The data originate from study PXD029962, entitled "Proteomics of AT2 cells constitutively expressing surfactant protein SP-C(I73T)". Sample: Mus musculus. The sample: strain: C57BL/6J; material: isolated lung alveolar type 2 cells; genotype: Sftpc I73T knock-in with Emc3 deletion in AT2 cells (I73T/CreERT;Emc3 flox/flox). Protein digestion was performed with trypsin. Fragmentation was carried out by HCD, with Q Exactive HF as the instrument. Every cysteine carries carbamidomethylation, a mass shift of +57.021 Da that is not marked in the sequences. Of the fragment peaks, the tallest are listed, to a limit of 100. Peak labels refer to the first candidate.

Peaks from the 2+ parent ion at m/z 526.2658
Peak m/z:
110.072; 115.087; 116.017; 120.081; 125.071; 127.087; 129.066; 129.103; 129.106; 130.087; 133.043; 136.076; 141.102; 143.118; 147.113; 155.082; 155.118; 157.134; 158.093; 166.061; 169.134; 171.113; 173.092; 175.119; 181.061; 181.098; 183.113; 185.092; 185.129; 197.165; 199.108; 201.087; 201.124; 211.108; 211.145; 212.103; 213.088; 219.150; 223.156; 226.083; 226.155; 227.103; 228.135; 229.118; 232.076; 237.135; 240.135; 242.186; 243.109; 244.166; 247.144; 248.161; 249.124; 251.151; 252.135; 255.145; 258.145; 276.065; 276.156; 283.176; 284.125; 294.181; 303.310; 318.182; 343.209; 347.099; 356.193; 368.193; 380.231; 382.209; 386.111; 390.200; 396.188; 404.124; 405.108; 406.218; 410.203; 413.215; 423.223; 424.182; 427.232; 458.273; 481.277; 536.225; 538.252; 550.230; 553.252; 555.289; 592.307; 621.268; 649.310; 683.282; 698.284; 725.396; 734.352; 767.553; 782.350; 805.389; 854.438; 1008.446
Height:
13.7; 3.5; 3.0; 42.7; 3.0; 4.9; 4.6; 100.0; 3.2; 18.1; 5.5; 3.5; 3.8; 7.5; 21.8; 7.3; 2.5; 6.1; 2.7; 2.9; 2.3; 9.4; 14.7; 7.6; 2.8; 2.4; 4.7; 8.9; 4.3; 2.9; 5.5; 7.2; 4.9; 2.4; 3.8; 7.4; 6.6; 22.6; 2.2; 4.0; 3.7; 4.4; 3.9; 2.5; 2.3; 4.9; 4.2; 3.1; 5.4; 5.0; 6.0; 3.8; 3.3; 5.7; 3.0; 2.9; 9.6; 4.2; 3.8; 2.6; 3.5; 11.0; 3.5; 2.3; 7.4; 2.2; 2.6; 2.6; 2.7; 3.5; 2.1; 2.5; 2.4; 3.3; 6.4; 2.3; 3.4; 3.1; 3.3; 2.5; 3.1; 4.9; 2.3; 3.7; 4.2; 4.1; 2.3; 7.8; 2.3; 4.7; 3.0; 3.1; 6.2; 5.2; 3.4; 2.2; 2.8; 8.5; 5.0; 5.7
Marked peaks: 120.081: imm F, 129.103: y1-H2O+, 130.087: y1-NH3+, 133.043: imm C(cam), 147.113: y1+, 219.150: a2+, 247.144: b2+, 258.145: y2-H2O+, 276.156: y2+, 318.182: b3+, 386.111: int. CNE-H2O, 390.200: y3+, 404.124: int. CNE, 550.230: y4+, 621.268: y5+, 734.352: y6+, 805.389: y7+
Best hit: FVALACNEK
ID confidence: 0.99
Lower-ranked matches: nothing close
Modifications: only the fixed ones
Molecular formula: C46H74N12O14S
Share of listed intensity explained: 42%
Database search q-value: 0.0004
Observed mass: 1050.517 Da
Residues the ladder does not order: F1-V2